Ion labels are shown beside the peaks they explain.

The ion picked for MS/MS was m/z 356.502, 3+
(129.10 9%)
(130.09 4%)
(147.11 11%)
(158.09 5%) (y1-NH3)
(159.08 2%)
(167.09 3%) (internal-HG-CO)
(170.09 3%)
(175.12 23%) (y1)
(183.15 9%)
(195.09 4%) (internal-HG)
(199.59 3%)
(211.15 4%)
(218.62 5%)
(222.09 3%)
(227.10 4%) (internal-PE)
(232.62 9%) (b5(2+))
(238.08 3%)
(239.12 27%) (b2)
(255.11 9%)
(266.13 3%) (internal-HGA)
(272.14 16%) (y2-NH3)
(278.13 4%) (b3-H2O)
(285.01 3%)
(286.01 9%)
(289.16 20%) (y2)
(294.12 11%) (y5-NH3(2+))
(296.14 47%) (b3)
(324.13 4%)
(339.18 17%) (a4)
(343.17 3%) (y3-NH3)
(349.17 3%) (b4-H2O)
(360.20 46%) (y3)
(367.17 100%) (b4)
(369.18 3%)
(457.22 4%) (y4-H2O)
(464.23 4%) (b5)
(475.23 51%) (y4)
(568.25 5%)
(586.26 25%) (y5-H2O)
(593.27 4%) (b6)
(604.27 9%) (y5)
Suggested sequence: THGAPEDANR - 99%
Modified residues: none
Theoretical neutral mass: 1066.4792 Da
Share of listed intensity explained: 83%
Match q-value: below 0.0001
Measured neutral mass: 1066.484 Da

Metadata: The biological source of the sample is Arabidopsis thaliana. Protein digestion was performed with trypsin. Instrument for these spectra: Q Exactive.